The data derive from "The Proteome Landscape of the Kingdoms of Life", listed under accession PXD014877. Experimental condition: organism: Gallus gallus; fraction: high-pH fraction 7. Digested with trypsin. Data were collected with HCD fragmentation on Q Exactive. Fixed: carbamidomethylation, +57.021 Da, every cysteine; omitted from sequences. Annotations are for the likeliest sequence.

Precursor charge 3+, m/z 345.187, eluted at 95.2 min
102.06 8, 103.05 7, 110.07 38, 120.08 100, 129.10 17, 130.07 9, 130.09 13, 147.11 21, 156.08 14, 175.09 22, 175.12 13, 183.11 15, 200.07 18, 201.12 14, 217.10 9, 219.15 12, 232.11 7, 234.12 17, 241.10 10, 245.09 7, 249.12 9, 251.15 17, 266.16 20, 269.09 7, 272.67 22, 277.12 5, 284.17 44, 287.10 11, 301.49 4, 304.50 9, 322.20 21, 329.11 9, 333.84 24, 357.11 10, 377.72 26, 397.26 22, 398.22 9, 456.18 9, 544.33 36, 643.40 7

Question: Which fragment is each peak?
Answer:
E immonium	102.06
H immonium	110.07
F immonium	120.08
y1-H2O	129.10
y1-NH3	130.09
y1	147.11
a2	234.12
b2-NH3	245.09
internal FE-CO	249.12
internal IH	251.15
y2-H2O	266.16
y4^2+	272.67
internal FE	277.12
y2	284.17
y5^2+	322.20
y6-H2O^2+	377.72
y3	397.26
internal FIH	398.22
y4	544.33
y5	643.40

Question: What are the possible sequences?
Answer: NFEVFIHK
Match confidence: 0.99
Also possible: -

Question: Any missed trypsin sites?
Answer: No.

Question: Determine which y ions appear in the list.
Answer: y1, y2, y3, y4 and y5.

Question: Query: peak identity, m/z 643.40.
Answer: m/z 643.40 corresponds to y5, i.e. the last 5 residues (VFIHK), charge 1+.